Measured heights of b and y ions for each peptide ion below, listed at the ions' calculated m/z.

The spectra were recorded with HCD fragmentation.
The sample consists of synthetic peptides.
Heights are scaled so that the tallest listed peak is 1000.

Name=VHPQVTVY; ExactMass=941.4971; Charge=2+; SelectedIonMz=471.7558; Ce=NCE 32
Mass;Relative intensity;label
182.0812;1000;y1
231.6266;10;b4(2+)
237.1346;260;b2
281.1496;130;y2
331.6847;70;b6(2+)
334.1874;20;b3
382.1973;40;y3
462.2459;290;b4
561.3143;220;b5
662.3621;240;b6
761.4304;80;b7
END

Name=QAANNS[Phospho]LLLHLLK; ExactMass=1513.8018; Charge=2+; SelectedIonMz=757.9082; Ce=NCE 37
Mass;Relative intensity;label
147.1128;970;y1
200.1030;590;b2
260.1969;820;y2
271.1401;290;b3
373.2809;700;y3
510.3398;1000;y4
623.4239;790;y5
736.5080;490;y6
849.5920;260;y7
1016.5904;110;y8
END

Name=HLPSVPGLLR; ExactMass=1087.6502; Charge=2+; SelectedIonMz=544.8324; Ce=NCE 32
Mass;Relative intensity;label
175.1190;20;y1
251.1503;570;b2
419.7609;20;y8(2+)
555.3613;50;y5
741.4617;20;y7
838.5145;1000;y8
951.5986;30;y9
END